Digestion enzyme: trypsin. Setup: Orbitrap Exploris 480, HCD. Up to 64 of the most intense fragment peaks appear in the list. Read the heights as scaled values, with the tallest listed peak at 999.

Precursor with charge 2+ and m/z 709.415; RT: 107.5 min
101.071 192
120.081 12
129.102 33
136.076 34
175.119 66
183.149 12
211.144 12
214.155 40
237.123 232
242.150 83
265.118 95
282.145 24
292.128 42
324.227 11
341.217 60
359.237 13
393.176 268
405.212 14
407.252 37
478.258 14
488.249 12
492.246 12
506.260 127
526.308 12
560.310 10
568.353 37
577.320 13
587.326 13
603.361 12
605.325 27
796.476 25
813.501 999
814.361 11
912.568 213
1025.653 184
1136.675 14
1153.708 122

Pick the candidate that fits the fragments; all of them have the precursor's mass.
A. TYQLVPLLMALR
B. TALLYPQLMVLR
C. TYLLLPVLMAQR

Candidate A.

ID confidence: firm, 99%
Peak annotations:
- 101.07: imm Q
- 136.08: imm Y
- 175.12: y1
- 183.15: internal-PL-CO
- 211.14: internal-PL
- 214.16: internal-QL-CO
- 237.12: a2
- 242.15: internal-QL
- 265.12: b2
- 292.13: internal-YQ
- 324.23: internal-PLL
- 341.22: internal-QLV
- 359.24: y3
- 393.18: b3
- 405.21: internal-YQL
- 407.25: y7 2+
- 488.25: b4-H2O
- 506.26: b4
- 526.31: internal-PLLMA
- 603.36: y5
- 605.33: b5
- 796.48: y7-NH3
- 813.50: y7
- 912.57: y8
- 1025.65: y9
- 1136.68: y10-NH3
- 1153.71: y10